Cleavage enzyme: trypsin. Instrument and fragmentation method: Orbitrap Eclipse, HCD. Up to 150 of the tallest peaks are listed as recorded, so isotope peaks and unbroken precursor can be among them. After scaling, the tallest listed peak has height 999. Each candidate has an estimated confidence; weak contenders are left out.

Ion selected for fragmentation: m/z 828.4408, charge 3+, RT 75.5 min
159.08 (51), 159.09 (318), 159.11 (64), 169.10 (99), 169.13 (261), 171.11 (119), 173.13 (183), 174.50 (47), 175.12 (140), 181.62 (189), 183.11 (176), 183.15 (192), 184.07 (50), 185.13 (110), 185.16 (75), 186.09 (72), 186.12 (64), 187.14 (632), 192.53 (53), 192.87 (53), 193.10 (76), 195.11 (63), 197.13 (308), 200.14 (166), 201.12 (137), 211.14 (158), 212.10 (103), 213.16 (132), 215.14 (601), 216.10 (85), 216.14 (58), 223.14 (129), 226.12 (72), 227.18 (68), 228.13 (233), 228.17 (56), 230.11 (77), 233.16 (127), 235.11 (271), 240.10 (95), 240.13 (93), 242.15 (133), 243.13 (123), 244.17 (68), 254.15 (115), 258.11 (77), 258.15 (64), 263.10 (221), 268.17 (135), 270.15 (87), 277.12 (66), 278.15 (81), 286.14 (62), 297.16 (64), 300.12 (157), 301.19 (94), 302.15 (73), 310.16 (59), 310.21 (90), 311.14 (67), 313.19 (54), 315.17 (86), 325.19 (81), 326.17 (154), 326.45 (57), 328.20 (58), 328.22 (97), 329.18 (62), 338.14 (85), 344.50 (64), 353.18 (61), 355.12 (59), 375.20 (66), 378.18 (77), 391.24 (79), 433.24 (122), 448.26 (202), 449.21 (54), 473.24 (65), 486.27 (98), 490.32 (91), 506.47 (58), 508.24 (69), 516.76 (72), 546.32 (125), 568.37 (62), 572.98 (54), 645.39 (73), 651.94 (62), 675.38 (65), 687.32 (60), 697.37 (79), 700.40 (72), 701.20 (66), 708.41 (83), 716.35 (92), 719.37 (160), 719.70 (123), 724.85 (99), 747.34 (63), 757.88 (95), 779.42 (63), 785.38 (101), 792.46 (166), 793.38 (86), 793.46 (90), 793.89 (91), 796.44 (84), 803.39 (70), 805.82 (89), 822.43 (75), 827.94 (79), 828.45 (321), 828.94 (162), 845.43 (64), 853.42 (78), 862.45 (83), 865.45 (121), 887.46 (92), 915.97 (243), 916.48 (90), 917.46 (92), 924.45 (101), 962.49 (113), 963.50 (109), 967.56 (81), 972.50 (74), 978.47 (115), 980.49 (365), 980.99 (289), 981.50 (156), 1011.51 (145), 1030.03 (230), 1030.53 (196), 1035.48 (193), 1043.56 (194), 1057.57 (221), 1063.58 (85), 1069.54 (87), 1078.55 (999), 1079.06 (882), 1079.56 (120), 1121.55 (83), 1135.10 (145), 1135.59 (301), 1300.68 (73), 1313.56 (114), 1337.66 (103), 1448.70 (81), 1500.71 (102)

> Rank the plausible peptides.
TLLPVETSRFQSISSEFLGLMK
Match probability: 0.90

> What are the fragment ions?
- 187.14: a2
- 197.13: b2-H2O
- 215.14: b2
- 216.14: b2 13C
- 278.15: y2
- 302.15: GLM internal
- 310.21: b3-H2O
- 326.17: PVE internal
- 328.22: b3
- 329.18: QSI internal
- 391.24: y3
- 448.26: y4
- 708.41: y6
- 719.37: y19^3+
- 719.70: y19^3+ 13C
- 865.45: y15^2+
- 915.97: y16^2+
- 916.48: y16^2+ 13C
- 980.49: y17^2+
- 980.99: y17^2+ 13C
- 981.50: y17^2+ 13C2
- 1011.51: y9
- 1030.03: y18^2+
- 1030.53: y18^2+ 13C
- 1078.55: y19^2+
- 1079.06: y19^2+ 13C
- 1079.56: y19^2+ 13C2
- 1135.10: y20^2+
- 1135.59: y20^2+ 13C